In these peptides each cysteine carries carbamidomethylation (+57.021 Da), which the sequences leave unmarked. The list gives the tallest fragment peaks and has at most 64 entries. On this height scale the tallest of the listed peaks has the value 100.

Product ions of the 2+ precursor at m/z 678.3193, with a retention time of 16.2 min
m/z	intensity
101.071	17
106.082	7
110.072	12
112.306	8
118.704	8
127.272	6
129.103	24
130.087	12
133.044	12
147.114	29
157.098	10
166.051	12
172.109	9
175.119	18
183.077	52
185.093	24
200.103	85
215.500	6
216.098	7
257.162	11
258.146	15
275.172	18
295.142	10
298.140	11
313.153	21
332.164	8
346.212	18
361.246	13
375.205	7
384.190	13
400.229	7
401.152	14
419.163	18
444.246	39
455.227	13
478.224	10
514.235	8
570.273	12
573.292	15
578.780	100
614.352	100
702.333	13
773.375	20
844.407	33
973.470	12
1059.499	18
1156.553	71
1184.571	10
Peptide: AQPSQAAEEPAEK
Conf.: fairly high, 90%
Theoretical neutral mass: 1354.6365 Da; Share of listed intensity explained: 67%; Bond coverage: 9 of 12; Measured neutral mass: 1354.624 Da; Stretches of unproven order: A1-Q2, P10-E12
Marked peaks: 101.071 Q immonium, 129.103 y1-H2O+, 130.087 y1-NH3+, 147.114 y1+, 157.098 int PS-CO, 172.109 a2+, 183.077 b2-NH3+, 185.093 int PS, 200.103 b2+, 216.098 int SQ, 258.146 y2-H2O+, 295.142 int QPS-H2O, 298.140 int EPA, 313.153 int QPS, 384.190 b4+, 444.246 y4+, 455.227 int PSQAA, 478.224 y9-NH3++, 570.273 y11-NH3++, 573.292 y5+, 578.780 y11++, 702.333 y6+, 773.375 y7+, 844.407 y8+, 1059.499 y10+, 1156.553 y11+

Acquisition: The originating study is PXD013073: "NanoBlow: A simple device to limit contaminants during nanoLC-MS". The biological source of the sample is Mus musculus. Sample details: material: brain tryptic digest; dose: 100 ng peptide injected. Proteins were subjected to digestion with trypsin. The peptide ions were fragmented by HCD; the mass spectrometer was Q Exactive.